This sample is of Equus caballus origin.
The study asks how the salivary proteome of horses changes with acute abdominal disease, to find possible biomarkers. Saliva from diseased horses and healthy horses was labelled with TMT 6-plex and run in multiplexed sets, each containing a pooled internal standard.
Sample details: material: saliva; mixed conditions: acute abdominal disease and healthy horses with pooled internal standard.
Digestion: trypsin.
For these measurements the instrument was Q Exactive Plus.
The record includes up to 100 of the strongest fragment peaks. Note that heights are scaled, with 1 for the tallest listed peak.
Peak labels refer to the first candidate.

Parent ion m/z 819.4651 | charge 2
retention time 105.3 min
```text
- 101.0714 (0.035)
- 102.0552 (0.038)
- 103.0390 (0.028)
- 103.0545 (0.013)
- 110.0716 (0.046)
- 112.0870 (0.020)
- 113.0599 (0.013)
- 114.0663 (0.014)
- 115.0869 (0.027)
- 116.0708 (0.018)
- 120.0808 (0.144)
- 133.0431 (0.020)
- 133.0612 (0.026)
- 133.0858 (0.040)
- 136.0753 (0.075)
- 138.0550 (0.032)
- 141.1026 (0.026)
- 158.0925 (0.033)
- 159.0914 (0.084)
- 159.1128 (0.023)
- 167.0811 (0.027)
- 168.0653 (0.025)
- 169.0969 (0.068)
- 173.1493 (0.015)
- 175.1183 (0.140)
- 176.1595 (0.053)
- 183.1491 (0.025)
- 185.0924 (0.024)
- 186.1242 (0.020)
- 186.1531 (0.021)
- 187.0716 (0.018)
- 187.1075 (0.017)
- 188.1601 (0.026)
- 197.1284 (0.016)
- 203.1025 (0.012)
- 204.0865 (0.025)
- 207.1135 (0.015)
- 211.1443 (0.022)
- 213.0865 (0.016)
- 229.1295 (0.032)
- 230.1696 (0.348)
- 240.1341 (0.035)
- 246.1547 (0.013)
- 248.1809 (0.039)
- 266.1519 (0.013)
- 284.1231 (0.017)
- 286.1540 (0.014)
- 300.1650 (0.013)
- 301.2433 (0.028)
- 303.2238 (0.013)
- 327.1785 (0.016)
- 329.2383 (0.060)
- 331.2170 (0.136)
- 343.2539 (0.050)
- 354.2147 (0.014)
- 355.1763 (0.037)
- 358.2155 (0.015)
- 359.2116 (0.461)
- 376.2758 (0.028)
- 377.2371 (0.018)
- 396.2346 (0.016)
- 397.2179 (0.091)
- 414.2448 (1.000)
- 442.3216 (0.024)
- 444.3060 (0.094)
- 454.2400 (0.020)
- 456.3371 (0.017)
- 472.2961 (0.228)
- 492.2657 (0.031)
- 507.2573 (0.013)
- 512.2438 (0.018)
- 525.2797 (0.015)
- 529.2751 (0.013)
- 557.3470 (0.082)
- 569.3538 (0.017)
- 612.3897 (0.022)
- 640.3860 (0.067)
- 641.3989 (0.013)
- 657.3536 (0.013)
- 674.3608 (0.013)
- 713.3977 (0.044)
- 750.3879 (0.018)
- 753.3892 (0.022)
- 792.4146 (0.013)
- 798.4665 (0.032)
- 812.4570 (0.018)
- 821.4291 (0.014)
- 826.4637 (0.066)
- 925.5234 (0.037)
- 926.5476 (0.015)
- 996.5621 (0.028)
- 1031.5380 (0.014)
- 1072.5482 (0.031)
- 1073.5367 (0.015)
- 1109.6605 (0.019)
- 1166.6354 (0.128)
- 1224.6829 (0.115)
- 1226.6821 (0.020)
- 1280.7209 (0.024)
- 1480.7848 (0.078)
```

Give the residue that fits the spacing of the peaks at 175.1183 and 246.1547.
Gap of 71.0364 observed, consistent with residue mass 71.0371 for alanine (A).

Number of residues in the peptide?
13 amino acid residues.

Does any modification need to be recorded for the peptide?
Yes (a TMT 6/10/11-plex tag on the N-terminus).

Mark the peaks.
y1 +R (175.1183); y2 +A (246.1547); y4 +PA (414.2448); y5 +D (529.2751); y7 +AL (713.3977); y8 +V (812.4570); y11 +PAW (1166.6354); b1 +(tmt)-E (359.2116); b2 +I (472.2961); b3 +P (569.3538); b4 +A (640.3860); b5 +W (826.4637); b6 +V (925.5234); b7 +A (996.5621); b8 +L (1109.6605); b9 +D (1224.6829); y1-NH3 (158.0925); y2-NH3 (229.1295); y3-NH3 (300.1650); y4-H2O (396.2346); y4-NH3 (397.2179); y5-NH3 (512.2438); a1 (331.2170); a2 (444.3060); a4 (612.3897); a5 (798.4665); int PA-CO (141.1026); int PA (169.0969); int IP-CO (183.1491); int DP-CO (185.0924); int IP (211.1443); int DP (213.0865); int PAA (240.1341); int DPA (284.1231); int WV (286.1540); int PAW (355.1763); int PAWVA (525.2797); imm(E) (102.0552); imm(R-NH3) (112.0870); imm(W) (159.0914); cleaved tag (230.1696)

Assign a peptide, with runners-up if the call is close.
(tmt)-EIPAWVALDPAAR
How sure: 99%

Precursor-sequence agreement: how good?
That is an error of +1.0 ppm, since the calculated m/z is 819.4643.

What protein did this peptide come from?
Zinc-alpha-2-glycoprotein (AZGP1, A0A3Q2I8Y6), residues 175 to 187.

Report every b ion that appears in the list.
b1, b2, b3, b4, b5, b6, b7, b8 and b9.